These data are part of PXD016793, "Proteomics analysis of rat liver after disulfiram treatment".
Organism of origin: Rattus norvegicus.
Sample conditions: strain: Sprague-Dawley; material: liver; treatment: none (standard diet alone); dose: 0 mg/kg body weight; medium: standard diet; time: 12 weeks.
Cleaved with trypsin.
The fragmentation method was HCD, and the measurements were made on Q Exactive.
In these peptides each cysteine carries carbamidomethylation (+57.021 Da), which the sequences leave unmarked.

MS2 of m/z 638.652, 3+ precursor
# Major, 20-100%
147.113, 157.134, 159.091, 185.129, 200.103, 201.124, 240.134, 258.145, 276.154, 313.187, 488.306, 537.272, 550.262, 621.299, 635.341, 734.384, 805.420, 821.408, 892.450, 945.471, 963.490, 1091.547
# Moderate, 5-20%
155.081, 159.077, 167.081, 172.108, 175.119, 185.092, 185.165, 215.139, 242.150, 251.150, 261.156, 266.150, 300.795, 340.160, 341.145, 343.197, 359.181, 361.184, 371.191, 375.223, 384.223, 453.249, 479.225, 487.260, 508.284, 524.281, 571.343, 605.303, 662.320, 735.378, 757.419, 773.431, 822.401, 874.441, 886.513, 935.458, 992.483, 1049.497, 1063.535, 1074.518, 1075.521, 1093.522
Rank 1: EKHLDLENNWM[Oxidation]LVEK
Est. probability: 99%
Formula: C84H132N22O27S
Calculated monoisotopic mass: 1912.9353 Da
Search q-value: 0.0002
Measured neutral mass: 1912.934 Da
Residues the ladder does not order: E1-K2, H3-L4, D5-E7
Fragment matches: 147.113 (y1) | 159.091 (imm W) | 240.134 (b2-H2O) | 258.145 (b2) | 276.154 (y2) | 375.223 (y3) | 488.306 (y4) | 508.284 (b4) | 571.343 (y5-CH4SO) | 605.303 (b5-H2O) | 635.341 (y5) | 757.419 (y6-CH4SO) | 821.408 (y6) | 935.458 (y7) | 1049.497 (y8) | 1075.521 (b9-H2O) | 1093.522 (b9)